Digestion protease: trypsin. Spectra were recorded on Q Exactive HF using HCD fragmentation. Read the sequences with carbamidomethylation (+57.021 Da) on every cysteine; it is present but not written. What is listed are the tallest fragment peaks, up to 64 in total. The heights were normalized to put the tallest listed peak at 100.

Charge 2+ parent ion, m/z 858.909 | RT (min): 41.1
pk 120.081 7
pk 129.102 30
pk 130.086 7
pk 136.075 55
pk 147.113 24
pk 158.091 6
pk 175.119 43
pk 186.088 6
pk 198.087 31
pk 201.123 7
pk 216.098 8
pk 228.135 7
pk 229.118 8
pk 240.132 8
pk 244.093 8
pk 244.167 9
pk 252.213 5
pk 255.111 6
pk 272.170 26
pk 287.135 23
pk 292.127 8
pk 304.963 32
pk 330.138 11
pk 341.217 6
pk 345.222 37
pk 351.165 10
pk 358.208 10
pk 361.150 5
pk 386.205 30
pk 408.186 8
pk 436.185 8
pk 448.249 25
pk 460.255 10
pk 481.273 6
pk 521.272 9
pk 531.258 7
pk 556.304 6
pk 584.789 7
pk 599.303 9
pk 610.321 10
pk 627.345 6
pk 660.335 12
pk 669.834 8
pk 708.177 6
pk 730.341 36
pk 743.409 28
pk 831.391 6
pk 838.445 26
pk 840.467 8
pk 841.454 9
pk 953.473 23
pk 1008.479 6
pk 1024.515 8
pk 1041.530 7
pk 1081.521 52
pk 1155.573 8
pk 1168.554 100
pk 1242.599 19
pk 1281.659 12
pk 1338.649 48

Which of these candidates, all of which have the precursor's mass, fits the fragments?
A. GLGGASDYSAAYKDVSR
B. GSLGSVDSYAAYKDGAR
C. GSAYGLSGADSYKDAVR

Choice C (GSAYGLSGADSYKDAVR). b and y ions matched: 3 for A, 3 for B and 14 for C.

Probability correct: 0.99
Ion assignments:
y11: 1168.55
immonium Y: 136.08
y10: 1081.52
y13: 1338.65
y1: 175.12
y3: 345.22
b3-H2O: 198.09
y7: 838.45
y8: 953.47
y12: 1281.66
y4: 460.26
b3: 216.10
y13++: 669.83
b5: 436.19
y9: 1024.52
internal GAD: 244.09
a5: 408.19
b6-H2O: 531.26
y11++: 584.79
internal LS: 201.12
y1-NH3: 158.09
b4-H2O: 361.15